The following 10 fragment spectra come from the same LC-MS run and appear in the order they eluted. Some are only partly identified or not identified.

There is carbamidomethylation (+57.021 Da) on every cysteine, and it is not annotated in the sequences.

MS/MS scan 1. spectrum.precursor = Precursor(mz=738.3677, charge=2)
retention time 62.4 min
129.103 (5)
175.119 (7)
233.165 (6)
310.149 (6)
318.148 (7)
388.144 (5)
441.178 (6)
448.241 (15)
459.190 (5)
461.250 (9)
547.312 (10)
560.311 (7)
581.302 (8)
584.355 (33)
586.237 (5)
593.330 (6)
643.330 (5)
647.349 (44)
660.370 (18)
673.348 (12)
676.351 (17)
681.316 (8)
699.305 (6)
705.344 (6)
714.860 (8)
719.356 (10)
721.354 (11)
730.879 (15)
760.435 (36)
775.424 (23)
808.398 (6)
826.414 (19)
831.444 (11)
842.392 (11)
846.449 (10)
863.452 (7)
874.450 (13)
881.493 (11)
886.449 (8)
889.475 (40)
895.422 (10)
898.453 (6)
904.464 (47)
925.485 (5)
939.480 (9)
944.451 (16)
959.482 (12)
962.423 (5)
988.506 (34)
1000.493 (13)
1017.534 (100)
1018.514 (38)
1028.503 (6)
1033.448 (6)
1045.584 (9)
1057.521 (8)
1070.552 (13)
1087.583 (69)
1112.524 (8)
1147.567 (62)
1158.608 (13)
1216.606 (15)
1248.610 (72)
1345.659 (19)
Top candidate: SN[+0.9840]GQALEVEVTAEK, near certain
Elemental formula: C61H102N16O26
Bond coverage: 7 of 13
Fragment ions:
129.103 → y1-18
388.144 → b4
441.178 → b5-18
448.241 → y4
459.190 → b5
547.312 → y5
676.351 → y6
775.424 → y7
886.449 → y8-18
904.464 → y8
1000.493 → a10
1017.534 → y9
1028.503 → b10
1070.552 → y10-18
1112.524 → b11-17

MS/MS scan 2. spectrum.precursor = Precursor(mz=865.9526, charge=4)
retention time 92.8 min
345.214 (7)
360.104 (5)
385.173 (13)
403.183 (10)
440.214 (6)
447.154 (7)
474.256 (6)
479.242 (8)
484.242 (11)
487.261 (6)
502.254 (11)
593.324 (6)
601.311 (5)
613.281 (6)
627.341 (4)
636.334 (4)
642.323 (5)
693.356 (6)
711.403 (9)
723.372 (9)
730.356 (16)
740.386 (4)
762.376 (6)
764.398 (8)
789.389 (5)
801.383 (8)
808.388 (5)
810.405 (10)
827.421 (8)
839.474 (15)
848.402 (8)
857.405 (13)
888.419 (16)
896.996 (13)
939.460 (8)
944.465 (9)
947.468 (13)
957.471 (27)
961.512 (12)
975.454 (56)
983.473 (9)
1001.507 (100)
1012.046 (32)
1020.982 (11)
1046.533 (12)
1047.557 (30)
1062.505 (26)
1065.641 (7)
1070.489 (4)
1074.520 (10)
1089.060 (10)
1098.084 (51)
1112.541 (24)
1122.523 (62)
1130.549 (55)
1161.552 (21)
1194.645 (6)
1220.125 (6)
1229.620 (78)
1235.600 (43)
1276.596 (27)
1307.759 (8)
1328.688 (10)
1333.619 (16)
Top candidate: ATPAEAAPVGASGSVTATETQQQLEGSHVVLKPTK, toss-up
Fragment ions:
345.214 → y3
896.996 → y16(2+)
961.512 → y17(2+)
1012.046 → y18(2+)
1047.557 → y19(2+)
1062.505 → b13-18
1065.641 → y10
1089.060 → y20-18(2+)
1098.084 → y20(2+)
1307.759 → y12

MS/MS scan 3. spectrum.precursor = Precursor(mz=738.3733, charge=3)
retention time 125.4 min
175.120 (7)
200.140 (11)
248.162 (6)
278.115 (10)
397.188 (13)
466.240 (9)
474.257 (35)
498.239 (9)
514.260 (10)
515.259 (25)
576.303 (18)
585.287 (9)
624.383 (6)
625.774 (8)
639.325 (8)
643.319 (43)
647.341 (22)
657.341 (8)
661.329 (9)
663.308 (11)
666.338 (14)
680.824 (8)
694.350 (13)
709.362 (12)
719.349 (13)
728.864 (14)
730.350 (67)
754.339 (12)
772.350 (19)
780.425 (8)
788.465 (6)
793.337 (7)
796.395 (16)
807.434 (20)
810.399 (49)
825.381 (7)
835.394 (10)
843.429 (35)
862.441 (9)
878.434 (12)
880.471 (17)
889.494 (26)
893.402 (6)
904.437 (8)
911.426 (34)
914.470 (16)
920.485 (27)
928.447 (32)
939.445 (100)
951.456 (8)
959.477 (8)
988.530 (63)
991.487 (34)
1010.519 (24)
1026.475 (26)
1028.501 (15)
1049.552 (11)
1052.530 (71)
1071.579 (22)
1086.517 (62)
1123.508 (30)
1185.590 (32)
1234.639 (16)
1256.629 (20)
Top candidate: QEVESAGAVGVVGDALSGAPQDR with an M+1 precursor, very likely
Elemental formula: C91H150N28O36
Bond coverage: 10 of 22
Protein: Putative proteophosphoglycan 5, related protein (BN1205_045625, V5BCF9)
Organism: Toxoplasma gondii
Fragment ions:
175.120 → y1
498.239 → y4-17
515.259 → y4
643.319 → y6
730.350 → y7
754.339 → b8-18
772.350 → b8
843.429 → y8
914.470 → y9
928.447 → b10
1086.517 → y11
1185.590 → y12

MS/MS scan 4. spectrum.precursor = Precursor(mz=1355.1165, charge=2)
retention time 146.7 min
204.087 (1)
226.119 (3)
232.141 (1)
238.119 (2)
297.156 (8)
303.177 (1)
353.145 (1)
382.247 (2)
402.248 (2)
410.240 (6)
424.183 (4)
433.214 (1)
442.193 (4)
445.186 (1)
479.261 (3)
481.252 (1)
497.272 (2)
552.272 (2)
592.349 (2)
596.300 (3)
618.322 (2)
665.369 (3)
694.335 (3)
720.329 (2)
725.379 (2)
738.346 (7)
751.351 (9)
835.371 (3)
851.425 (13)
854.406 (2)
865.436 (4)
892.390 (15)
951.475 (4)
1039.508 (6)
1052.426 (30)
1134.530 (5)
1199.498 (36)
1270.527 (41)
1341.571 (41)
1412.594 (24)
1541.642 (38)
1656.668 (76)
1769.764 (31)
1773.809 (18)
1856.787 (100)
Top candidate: ADPSAPQAISIDEAAAFCGGCSEVAGR with an M+2 precursor, near certain
Elemental formula: C111H175N33O42S2
Bond coverage: 17 of 26
Fragment ions:
226.119 → int. PQ
232.141 → y2
297.156 → int. APQ
303.177 → y3
353.145 → b4-18
402.248 → y4
410.240 → int. PQAI
424.183 → b5-18
442.193 → b5
497.272 → int. PQAIS
618.322 → y6
720.329 → b8-18
738.346 → b8
835.371 → y8
851.425 → b9
892.390 → y9
1052.426 → y10
1199.498 → y11
1270.527 → y12
1341.571 → y13
1412.594 → y14
1541.642 → y15
1656.668 → y16
1769.764 → y17
1856.787 → y18

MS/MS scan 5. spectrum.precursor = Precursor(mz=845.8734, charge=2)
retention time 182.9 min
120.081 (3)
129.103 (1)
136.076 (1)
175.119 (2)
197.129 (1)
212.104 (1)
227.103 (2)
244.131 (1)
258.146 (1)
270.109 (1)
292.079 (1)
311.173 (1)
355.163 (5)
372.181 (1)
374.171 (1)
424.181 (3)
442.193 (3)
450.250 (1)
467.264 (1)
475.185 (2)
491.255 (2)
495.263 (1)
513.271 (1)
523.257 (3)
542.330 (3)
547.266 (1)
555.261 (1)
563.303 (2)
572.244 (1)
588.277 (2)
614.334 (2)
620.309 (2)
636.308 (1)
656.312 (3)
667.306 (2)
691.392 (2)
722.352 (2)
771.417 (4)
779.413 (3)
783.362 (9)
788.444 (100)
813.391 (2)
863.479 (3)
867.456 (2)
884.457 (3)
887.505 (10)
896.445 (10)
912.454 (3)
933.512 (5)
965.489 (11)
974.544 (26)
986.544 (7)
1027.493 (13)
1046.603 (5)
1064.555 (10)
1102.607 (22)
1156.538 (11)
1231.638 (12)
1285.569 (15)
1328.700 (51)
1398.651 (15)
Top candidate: MCLEEMLYETSQR with an M+1 precursor, near certain
Elemental formula: C69H112N18O25S3
Bond coverage: 9 of 12
Protein: NOT2 / NOT3 / NOT5 family domain-containing protein (BN1205_077300, B9QBV0)
Organism: Toxoplasma gondii
Fragment ions:
136.076 → imm(Y)
175.119 → y1
292.079 → b2
491.255 → y4
620.309 → y5
783.362 → y6
896.445 → y7
1027.493 → y8
1156.538 → y9
1285.569 → y10
1398.651 → y11

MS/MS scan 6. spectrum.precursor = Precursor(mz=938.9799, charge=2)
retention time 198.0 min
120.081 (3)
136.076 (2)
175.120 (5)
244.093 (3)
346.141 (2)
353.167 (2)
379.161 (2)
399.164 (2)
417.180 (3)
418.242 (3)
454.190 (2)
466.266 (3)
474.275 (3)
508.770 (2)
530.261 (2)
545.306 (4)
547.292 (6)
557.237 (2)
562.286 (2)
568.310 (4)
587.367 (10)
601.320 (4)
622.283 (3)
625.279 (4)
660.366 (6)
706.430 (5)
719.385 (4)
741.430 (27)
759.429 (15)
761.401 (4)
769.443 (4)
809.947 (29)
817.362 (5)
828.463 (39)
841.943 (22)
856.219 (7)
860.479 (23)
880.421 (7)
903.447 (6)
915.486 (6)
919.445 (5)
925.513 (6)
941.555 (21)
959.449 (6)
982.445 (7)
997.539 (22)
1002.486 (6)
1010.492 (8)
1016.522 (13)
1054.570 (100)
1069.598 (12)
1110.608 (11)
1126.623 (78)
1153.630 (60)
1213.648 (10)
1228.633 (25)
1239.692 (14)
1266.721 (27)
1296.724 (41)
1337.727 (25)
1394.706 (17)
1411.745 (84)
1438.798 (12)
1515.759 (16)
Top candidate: FGMQN[+0.9840]GLGQLSPVAAIDR with an M+2 precursor, very likely
Elemental formula: C81H131N23O26S
Bond coverage: 11 of 17
Fragment ions:
120.081 → imm(F)
175.120 → y1
474.275 → y4
545.306 → y5
741.430 → y7
761.401 → y15-18(2+)
828.463 → y8
941.555 → y9
1069.598 → y10
1126.623 → y11
1239.692 → y12
1296.724 → y13
1394.706 → y14-17
1411.745 → y14

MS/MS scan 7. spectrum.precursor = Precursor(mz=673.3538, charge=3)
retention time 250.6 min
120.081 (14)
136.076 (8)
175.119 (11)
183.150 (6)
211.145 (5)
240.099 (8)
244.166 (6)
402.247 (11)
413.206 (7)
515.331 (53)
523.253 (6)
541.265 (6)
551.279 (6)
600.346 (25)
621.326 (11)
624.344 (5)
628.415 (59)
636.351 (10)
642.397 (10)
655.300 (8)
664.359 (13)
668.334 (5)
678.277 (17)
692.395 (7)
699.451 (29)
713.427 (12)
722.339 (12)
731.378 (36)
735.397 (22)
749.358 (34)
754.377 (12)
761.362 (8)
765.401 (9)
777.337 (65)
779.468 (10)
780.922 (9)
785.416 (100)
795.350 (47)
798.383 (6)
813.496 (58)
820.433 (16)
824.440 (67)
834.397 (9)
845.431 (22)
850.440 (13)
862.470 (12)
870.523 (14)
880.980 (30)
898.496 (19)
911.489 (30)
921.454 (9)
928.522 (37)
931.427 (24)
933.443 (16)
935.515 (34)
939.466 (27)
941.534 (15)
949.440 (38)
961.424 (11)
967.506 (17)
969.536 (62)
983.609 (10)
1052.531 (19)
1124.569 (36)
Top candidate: EQISVDVPSLDNAILNIR, carrying a sodium ion in place of a proton (+21.982 Da) at an undetermined site, very likely
Fragment ions:
175.119 → y1
240.099 → b2-18
402.247 → y3
413.206 → int. PSLD
515.331 → y4
628.415 → y5
699.451 → y6
780.922 → y14(2+)
813.496 → y7
824.440 → y15(2+)
880.980 → y16(2+)
911.489 → y8-17
928.522 → y8

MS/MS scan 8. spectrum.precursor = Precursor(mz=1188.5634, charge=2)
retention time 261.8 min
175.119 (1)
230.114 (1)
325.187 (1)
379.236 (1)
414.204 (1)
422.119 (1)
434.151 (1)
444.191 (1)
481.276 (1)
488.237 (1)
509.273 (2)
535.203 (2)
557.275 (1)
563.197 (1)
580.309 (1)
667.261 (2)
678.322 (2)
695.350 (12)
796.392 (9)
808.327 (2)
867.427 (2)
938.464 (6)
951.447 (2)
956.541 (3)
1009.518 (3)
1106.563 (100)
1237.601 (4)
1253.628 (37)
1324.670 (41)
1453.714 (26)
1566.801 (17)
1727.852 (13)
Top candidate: ILCTCCLEAFPAAATPFFER with an M+2 precursor, near certain
Elemental formula: C106H160N26O30S3
Bond coverage: 11 of 19
Protein: Bacterial alpha-2-macroglobulin MG10 domain-containing protein (BN1205_038390, B9QNR2)
Organism: Toxoplasma gondii
Fragment ions:
175.119 → y1
422.119 → int. CTC
434.151 → int. CCL
509.273 → int. PAAATP
535.203 → int. LCTC
563.197 → int. CCLE
678.322 → y5-17
695.350 → y5
796.392 → y6
808.327 → b6
867.427 → y7
938.464 → y8
1009.518 → y9
1106.563 → y10
1253.628 → y11
1324.670 → y12
1453.714 → y13
1566.801 → y14

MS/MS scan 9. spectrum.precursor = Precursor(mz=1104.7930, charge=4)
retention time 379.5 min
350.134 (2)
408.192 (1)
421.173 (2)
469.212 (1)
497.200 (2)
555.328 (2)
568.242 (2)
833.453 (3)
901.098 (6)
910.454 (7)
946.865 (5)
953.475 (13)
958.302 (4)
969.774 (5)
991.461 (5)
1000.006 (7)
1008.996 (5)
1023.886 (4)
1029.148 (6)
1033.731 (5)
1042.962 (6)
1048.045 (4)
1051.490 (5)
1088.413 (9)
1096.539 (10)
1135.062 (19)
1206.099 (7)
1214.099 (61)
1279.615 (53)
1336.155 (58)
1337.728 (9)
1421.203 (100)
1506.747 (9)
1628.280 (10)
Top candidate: FSDFAPFYSVENAVGIIMGTGNVGSYLRPEKDEANTYLSR with an M+1 precursor, likely; else FSDFAPFYSVEN[+0.9840]AVGIIMGTGNVGSYLRPEKDEANTYLSR, long shot
Deamidation and a 13C precursor both add about 1 Da.
Fragment ions, assuming the first:
350.134 → b3
408.192 → int. PFY
421.173 → int. SDFA
497.200 → b4
568.242 → b5
953.475 → y8
1000.006 → y17(2+)
1135.062 → y20(2+)
1214.099 → y22(2+)
1279.615 → y23(2+)
1336.155 → y24(2+)
1421.203 → y26(2+)

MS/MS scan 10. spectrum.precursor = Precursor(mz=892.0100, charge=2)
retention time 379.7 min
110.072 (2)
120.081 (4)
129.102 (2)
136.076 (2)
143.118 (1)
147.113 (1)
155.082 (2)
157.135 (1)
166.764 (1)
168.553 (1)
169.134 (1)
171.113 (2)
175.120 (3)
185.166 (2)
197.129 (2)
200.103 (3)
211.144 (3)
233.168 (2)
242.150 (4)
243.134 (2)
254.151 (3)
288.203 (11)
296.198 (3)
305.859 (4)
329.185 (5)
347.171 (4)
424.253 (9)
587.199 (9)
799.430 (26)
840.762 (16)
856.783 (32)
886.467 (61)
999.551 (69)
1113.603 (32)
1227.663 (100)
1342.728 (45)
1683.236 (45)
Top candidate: GLASLLDLLSPLEGDLR with an M+1 precursor, near certain
Elemental formula: C79H136N20O26
Bond coverage: 9 of 16
Protein: Putative transmembrane protein (BN1205_095310, A0A125YFV8)
Organism: Toxoplasma gondii
Fragment ions:
143.118 → a2
171.113 → b2
175.120 → y1
211.144 → int. PL
242.150 → b3
243.134 → int. LE
288.203 → y2
329.185 → b4
424.253 → b5-18
799.430 → y7
886.467 → y8
999.551 → y9
1227.663 → y11

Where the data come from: Species listed for the study: Homo sapiens and Toxoplasma gondii RH. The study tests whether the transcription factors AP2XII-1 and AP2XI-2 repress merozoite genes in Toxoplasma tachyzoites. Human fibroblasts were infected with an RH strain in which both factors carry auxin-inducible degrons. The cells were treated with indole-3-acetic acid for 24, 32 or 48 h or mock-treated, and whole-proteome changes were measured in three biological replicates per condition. Sample conditions: strain: RH AP2XII-1 mAID / AP2XI-2 mAID; material: infected human foreskin fibroblast cells; genotype: AP2XII-1 and AP2XI-2 conditional double knockdown (auxin-inducible degron); treatment: indole-3-acetic acid (AP2 depletion); time: 48 h; medium: DMEM with 10% fetal bovine serum. enzyme=trypsin. For these measurements the instrument was Q Exactive HF.